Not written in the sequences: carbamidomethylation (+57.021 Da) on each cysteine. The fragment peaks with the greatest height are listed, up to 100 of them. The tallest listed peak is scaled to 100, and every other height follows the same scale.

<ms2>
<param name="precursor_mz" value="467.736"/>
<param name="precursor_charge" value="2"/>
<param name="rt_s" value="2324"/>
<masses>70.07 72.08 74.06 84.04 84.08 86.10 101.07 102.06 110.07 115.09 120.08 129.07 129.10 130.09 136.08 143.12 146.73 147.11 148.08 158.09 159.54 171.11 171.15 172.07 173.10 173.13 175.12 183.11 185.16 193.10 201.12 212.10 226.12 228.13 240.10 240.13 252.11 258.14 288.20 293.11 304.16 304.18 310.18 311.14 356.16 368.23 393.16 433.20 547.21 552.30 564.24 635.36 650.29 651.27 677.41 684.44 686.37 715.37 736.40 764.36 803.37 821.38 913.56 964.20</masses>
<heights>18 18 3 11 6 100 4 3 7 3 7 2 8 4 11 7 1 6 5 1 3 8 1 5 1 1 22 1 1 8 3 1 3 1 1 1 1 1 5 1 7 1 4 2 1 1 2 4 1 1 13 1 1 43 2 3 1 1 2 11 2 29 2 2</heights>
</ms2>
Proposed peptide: LGLSMEER, probability 99%
Explained intensity: 62% | Bonds covered: 7 of 7 | Organism: Schistosoma mansoni | Observed mass: 933.457 Da | Order not shown by the fragments: none
Annotation: 84.04 [imm E-H2O]; 86.10 [imm L/I]; 102.06 [imm E]; 143.12 [a2]; 158.09 [y1-NH3]; 171.11 [b2]; 173.13 [int(LS-CO)]; 175.12 [y1]; 183.11 [int(LS-H2O)]; 201.12 [int(LS)]; 240.13 [int(GLS-H2O)]; 258.14 [int(GLS)]; 304.16 [y2]; 433.20 [y3]; 547.21 [y4-NH3]; 564.24 [y4]; 651.27 [y5]; 764.36 [y6]; 803.37 [y7-H2O]; 821.38 [y7]

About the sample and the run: Sample: Schistosoma mansoni. The sample: material: esophageal fragment of adult worm; time: adult, 45 days after mouse infection. Peptides were produced with trypsin as the protease. The peptides were measured on Q Exactive HF.